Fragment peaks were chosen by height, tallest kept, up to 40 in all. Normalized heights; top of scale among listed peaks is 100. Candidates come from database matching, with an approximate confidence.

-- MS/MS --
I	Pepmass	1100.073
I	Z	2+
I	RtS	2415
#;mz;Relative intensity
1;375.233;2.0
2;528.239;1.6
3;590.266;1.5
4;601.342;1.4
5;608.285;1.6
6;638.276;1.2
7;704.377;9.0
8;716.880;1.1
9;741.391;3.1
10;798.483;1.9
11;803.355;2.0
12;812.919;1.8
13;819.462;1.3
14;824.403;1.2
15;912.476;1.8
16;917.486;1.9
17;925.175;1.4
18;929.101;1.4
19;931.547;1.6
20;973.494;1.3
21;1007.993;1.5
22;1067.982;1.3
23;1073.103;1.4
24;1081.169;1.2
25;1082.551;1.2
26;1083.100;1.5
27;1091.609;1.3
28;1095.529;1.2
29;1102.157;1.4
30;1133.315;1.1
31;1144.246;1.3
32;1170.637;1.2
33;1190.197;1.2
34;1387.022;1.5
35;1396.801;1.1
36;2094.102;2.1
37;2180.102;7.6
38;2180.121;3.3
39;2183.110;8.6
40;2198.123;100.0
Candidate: EHQNFFGLDEALGPVAVSLR
Certainty: 0.60
Not ruled out: n/a
Observed mass: 2198.131 Da
Peak annotations:
375.233 y3
638.276 b5-H2O
798.483 y8
803.355 b6
1396.801 y14

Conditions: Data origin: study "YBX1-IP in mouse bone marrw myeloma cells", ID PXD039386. Sample from Mus musculus. Proteins interacting with YBX1 were immunoprecipitated from total lysate of mouse bone marrow myeloma cells using a YBX1 antibody and identified by mass spectrometry. The digest was prepared with trypsin. Precursors were fragmented using CID; instrument: Q Exactive HF.